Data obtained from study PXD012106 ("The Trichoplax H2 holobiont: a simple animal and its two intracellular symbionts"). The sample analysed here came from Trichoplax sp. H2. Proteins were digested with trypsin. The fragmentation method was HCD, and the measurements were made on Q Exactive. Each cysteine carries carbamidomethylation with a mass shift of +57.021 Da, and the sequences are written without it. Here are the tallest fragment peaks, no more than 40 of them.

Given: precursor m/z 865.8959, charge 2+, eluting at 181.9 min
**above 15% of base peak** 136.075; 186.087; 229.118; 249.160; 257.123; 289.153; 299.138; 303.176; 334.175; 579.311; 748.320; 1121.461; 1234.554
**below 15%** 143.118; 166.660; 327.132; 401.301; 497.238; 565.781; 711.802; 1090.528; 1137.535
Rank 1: GIYYLGCGVSGGEDGAR (90%)
Formula: C73H111N21O26S
Calculated monoisotopic mass: 1729.7730 Da
Bond coverage: 5 of 16
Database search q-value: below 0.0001
Protein match: 6-phosphogluconate dehydrogenase, decarboxylating (TRIADDRAFT_64046, B3S0A8)
Location: 124-140
Fragment matches: 136.075 Imm-Y | 143.118 a2 | 299.138 int YY-CO | 303.176 y3 | 327.132 int YY | 334.175 b3 | 497.238 b4 | 748.320 y8 | 1121.461 y12 | 1234.554 y13